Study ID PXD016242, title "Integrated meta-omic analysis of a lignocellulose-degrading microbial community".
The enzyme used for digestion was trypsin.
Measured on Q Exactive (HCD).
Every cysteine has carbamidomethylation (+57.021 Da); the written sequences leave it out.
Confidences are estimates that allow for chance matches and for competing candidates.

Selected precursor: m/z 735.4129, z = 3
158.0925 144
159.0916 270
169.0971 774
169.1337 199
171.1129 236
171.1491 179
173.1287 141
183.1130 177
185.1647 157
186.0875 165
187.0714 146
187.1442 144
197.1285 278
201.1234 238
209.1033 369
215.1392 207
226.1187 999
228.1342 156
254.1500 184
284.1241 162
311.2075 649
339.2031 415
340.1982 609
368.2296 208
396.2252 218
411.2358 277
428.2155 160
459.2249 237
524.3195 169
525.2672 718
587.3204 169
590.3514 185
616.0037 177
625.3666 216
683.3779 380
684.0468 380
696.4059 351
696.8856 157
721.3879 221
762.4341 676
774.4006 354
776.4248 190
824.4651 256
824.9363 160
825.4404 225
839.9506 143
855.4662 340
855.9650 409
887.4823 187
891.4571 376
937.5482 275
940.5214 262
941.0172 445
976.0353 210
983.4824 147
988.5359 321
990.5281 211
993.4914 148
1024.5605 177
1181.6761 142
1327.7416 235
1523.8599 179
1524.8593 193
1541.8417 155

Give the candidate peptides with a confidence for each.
{"GVPAGLGEPVFDKLQATLAHAL": "99%"}

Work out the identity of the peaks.
226.1187 PAG internal, 228.1342 GLG internal, 254.1500 b3, 284.1241 GEP internal, 339.2031 PAGL internal, 340.1982 y3, 396.2252 PAGLG internal, 411.2358 y4, 459.2249 PVFD internal, 524.3195 y5, 525.2672 PAGLGE internal, 587.3204 PVFDK internal, 625.3666 y6, 683.3779 y20(3+), 696.4059 y7, 762.4341 y14(2+), 824.4651 y8, 855.4662 y16(2+), 855.9650 y16(2+) isotope, 937.5482 y9, 940.5214 y18(2+), 941.0172 y18(2+) isotope, 976.0353 y19(2+), 1327.7416 y12, 1523.8599 y14, 1524.8593 y14 isotope